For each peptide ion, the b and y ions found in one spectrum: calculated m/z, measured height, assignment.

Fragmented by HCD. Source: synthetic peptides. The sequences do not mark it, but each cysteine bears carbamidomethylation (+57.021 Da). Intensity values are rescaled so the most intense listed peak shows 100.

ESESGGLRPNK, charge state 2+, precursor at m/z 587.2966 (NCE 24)
147.113	18	y1
217.082	37	b2
261.156	4	y2
342.711	2	y6 2+
346.124	28	b3
358.208	68	y3
371.222	7	y7 2+
414.738	52	y8 2+
433.157	9	b4
479.259	80	y9 2+
490.178	4	b5
514.244	2	b10 2+
514.310	32	y4
522.775	100	y10 2+
547.199	3	b6
627.394	16	y5
660.284	5	b7
684.415	32	y6
741.437	70	y7
816.385	38	b8
828.469	91	y8
957.511	27	y9
1027.480	16	b10
1044.543	3	y10

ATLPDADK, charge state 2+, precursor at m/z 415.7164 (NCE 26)
147.113	4	y1
173.092	18	b2
262.140	4	y2
273.132	13	y5 2+
286.176	1	b3
329.674	10	y6 2+
333.177	12	y3
448.204	6	y4
545.257	100	y5
658.341	35	y6
759.388	6	y7

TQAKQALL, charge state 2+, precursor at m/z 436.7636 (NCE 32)
132.102	73	y1
230.114	87	b2
245.186	20	y2
279.156	2	b5 2+
301.151	20	b3
314.674	15	b6 2+
429.246	12	b4
444.282	7	y4
557.304	22	b5
572.377	12	y5
628.341	100	b6
643.414	43	y6
741.425	15	b7
771.472	2	y7

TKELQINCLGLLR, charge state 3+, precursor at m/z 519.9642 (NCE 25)
175.119	5	y1
230.150	7	b2
286.200	2	y5 2+
288.203	7	y2
300.671	5	b5 2+
357.213	2	b6 2+
359.193	3	b3
366.215	6	y6 2+
401.287	7	y3
414.235	6	b7 2+
423.237	9	y7 2+
458.309	100	y4
472.277	8	b4
479.779	4	y8 2+
494.250	24	b8 2+
543.808	5	y9 2+
550.792	2	b9 2+
571.393	27	y5
579.303	3	b10 2+
600.335	19	b5
713.419	12	b6
731.423	22	y6
827.462	5	b7
845.466	14	y7
958.550	2	y8
987.493	6	b8

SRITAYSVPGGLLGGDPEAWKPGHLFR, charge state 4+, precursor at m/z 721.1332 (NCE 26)
175.119	3	y1
322.187	1	y2
363.706	1	y6 2+
390.206	4	b7 2+
427.753	1	y7 2+
439.740	2	b8 2+
488.267	1	b9 2+
516.777	2	b10 2+
529.309	1	b5
545.288	3	b11 2+
556.312	2	y9 2+
560.627	3	y15 3+
598.321	5	y16 3+
601.830	5	b12 2+
620.833	1	y10 2+
658.372	1	b13 2+
668.687	100	y19 3+
669.359	93	y11 2+
686.883	1	b14 2+
692.373	4	b6
701.709	2	y20 3+
726.405	15	y6
755.383	9	y13 2+
779.405	16	b7
783.894	48	y14 2+
840.436	25	y15 2+
842.436	1	y24 3+
878.473	56	b8
896.978	2	y16 2+
925.489	5	y17 2+
954.000	9	y18 2+
1002.526	32	y19 2+
1089.569	4	b11
1202.653	4	b12
1337.711	2	y11

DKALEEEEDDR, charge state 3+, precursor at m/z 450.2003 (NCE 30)
175.119	73	y1
244.129	19	b2
290.146	97	y2
315.166	18	b3
405.173	81	y3
428.250	45	b4
534.215	100	y4
557.293	32	b5
663.258	43	y5
686.336	20	b6
792.301	18	y6
815.378	4	b7

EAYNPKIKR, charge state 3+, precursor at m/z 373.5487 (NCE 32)
175.119	28	y1
201.087	1	b2
208.653	1	y3 2+
272.700	8	y4 2+
303.214	14	y2
321.227	100	y5 2+
378.248	29	y6 2+
416.298	54	y3
459.780	15	y7 2+
495.298	6	y8 2+
544.393	37	y4
641.446	73	y5
755.489	8	y6
918.552	1	y7

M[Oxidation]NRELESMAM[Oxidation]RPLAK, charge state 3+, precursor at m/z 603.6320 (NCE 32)
147.113	100	y1
218.150	39	y2
292.698	5	y5 2+
330.660	7	b5 2+
395.182	36	b6 2+
401.734	20	y7 2+
418.187	5	b3
428.287	21	y4
438.698	42	b7 2+
467.254	17	y8 2+
504.218	6	b8 2+
510.770	31	y9 2+
547.229	21	b4
575.291	8	y10 2+
584.388	16	y5
660.313	35	b5
691.305	17	b11 2+
696.355	6	y12 2+
731.423	28	y6
739.831	6	b12 2+
789.356	56	b6
796.373	35	b13 2+
802.460	51	y7
831.892	71	b14 2+
876.388	63	b7
933.501	13	y8
1007.428	16	b8
1020.533	13	y9